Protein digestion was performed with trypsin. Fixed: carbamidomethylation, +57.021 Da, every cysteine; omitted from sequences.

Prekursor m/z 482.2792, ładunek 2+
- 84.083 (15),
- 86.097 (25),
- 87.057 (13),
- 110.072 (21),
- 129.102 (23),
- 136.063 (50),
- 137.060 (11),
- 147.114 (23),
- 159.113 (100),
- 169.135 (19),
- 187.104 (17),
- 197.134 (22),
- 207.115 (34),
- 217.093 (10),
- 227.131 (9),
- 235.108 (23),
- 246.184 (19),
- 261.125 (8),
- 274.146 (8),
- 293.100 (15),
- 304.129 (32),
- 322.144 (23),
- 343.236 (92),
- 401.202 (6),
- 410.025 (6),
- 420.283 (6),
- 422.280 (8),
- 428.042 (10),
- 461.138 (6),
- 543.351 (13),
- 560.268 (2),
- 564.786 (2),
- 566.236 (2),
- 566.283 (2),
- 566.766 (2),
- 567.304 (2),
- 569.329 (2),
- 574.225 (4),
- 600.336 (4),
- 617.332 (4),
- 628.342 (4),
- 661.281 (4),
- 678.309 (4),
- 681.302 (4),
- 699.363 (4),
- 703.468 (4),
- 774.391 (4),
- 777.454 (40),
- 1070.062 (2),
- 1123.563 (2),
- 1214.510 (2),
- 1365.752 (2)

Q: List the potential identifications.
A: SVSFSIPVK
Confidence in the match: almost certain

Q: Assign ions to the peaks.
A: 147.11 [y1 +K] | 246.18 [y2 +V] | 343.24 [y3 +P] | 543.35 [y5 +SI] | 777.45 [y7 +SF] | 187.10 [b2 +SV] | 274.15 [b3 +S] | 129.10 [y1-H2O] | 159.11 [a2] | 207.12 [internal-SF-CO] | 235.11 [internal-SF] | 304.13 [internal-SFS-H2O] | 322.14 [internal-SFS] | 84.08 [Imm-K-NH3] | 86.10 [Imm-L/I]

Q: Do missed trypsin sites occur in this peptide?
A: Count: 0.